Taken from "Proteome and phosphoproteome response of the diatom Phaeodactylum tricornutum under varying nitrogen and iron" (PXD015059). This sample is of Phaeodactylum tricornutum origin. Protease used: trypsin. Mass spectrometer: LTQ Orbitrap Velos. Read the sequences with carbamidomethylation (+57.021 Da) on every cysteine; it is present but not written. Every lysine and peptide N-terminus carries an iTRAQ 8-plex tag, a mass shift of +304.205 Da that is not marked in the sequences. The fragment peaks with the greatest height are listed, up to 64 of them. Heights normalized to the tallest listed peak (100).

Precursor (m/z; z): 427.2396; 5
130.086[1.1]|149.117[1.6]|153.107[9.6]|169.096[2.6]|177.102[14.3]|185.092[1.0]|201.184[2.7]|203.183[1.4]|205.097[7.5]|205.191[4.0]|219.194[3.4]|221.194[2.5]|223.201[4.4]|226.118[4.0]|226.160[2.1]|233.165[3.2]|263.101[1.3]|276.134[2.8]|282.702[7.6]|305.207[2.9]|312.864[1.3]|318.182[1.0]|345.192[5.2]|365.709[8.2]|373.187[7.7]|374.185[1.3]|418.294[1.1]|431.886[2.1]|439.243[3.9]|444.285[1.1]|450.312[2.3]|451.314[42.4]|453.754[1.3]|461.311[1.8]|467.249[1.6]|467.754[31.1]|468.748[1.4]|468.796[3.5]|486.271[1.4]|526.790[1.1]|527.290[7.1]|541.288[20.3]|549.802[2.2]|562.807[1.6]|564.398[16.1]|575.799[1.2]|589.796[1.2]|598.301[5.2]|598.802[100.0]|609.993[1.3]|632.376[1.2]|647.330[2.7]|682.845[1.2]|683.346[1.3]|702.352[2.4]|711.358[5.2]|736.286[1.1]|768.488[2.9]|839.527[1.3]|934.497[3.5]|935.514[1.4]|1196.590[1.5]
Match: RPGDFGFDPAGFLK, probability 99%
Modified residues: only the fixed ones
Elemental formula: C86[13C]14H150N24[15N]2O25
Calculated monoisotopic mass: 2131.1676 Da
Intensity explained: 79%
Bond coverage: 11 of 13
Protein match: Protein fucoxanthin chlorophyll a/c protein (Lhcr4, B7FQE1)
Location: 160-173
Stretches of unproven order: P2-D4
Annotated peaks: 451.314: y1; 226.160: y1++; 564.398: y2; 282.702: y2++; 768.488: y4; 839.527: y5; 468.796: y6++; 461.311: b1; 365.709: b4++; 439.243: b5++; 934.497: b6; 467.754: b6++; 541.288: b7++; 1196.590: b8; 598.802: b8++; 647.330: b9++; 682.845: b10++; 711.358: b11++; 589.796: b8-H2O++; 702.352: b11-H2O++; 169.096: internal PA; 177.102: internal FG-CO; 205.097: internal FG; 226.118: internal PAG; 263.101: internal DF; 276.134: internal AGF; 318.182: internal GFL; 373.187: internal PAGF; 486.271: internal PAGFL; 683.346: b10++ 13C